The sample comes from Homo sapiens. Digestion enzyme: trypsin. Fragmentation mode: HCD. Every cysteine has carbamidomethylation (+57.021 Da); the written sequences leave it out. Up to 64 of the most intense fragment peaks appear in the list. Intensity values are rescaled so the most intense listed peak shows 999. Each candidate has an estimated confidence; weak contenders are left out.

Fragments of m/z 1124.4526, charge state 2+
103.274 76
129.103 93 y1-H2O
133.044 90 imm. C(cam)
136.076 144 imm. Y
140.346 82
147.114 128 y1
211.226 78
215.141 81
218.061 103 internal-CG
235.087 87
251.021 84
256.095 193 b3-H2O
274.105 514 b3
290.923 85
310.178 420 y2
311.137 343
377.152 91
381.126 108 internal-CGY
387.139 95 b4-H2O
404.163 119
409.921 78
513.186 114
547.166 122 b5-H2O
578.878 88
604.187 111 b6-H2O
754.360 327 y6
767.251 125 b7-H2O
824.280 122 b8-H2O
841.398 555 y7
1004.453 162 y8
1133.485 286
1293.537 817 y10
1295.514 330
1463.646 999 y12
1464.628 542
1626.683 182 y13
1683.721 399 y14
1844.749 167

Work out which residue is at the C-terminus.
K (lysine).

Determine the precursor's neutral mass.
Mass (neutral) 2246.891 Da, computed as (m/z − 1.00728) × 2.

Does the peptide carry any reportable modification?
No, none.

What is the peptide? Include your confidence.
1. EGSMCGYGICEYSTDEVYK (near certain, 99%)

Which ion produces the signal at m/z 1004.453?
mz=1004.453; ion=y8; description=the last 8 residues (YSTDEVYK), charge 1+

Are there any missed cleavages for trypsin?
It has none.

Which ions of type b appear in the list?
b3.